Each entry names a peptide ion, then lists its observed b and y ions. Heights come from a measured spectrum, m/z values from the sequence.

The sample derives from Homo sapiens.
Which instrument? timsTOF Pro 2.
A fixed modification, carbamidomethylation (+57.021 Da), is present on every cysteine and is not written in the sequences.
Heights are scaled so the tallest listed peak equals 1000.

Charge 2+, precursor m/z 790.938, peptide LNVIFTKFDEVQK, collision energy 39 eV
(1434.763 433) b12
(1306.704 217) b11
(1254.673 423) y10
(1207.636 227) b10
(1141.589 351) y9
(994.520 711) y8
(963.566 247) b8
(893.473 423) y7
(765.378 680) y6
(688.403 103) b6
(618.309 392) y5
(587.355 608) b5
(503.282 402) y4
(440.287 587) b4
(374.240 124) y3
(327.203 1000) b3
(228.134 124) b2

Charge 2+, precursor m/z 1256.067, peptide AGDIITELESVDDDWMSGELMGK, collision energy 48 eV
(1569.656 542) y14
(852.395 1000) y8
(813.435 438) b8
(700.351 583) b7
(634.323 521) y6
(577.301 938) y5
(357.177 667) b4

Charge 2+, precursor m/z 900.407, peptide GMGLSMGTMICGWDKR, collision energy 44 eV
(1611.744 533) y14
(1441.639 554) y12
(1382.572 391) b13
(1354.606 435) y11
(1223.566 120) y10
(1166.545 391) y9
(1065.497 554) y8
(934.456 272) y7
(821.372 457) y6
(735.316 315) b8
(661.342 1000) y5
(604.320 228) y4
(577.247 424) b6
(446.207 141) b5
(418.241 315) y3
(359.175 120) b4
(303.214 543) y2
(246.091 717) b3

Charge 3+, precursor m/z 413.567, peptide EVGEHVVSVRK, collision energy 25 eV
(687.451 117) y6
(588.383 1000) y5
(505.791 485) y9²⁺
(489.314 427) y4
(412.759 660) y7²⁺
(402.282 359) y3
(303.214 495) y2